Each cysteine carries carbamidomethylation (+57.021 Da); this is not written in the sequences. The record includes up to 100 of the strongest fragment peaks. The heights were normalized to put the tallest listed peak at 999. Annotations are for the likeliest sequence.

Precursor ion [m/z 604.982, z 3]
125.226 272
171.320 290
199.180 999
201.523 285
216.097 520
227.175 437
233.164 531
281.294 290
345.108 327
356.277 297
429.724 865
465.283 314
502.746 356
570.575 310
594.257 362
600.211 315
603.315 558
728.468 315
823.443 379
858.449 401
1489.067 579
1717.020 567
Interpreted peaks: y(6) (603.315), y(9) (858.449), y(9)^2 (429.724), a(2) (233.164), int SGA (216.097)
Sequence: FLLLM[Oxidation]YGTPGTNSGAVR (0.60)

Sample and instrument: Derived from Flavobacterium johnsoniae. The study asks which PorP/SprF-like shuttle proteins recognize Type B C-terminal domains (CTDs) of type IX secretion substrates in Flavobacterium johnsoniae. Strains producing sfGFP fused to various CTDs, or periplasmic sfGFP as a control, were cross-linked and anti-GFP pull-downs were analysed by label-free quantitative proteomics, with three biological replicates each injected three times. Conditions of this sample: strain: CJ1827 (streptomycin-resistant derivative of ATCC 17061); material: cell lysate; medium: Casitone Yeast Extract (CYE); extract: anti-GFP co-immunoprecipitation after DSSO cross-linking. The proteins were cleaved with trypsin. The instrument used was Q Exactive Plus. Processing: isotope clusters collapsed and converted to charge 1; other peaks left as measured.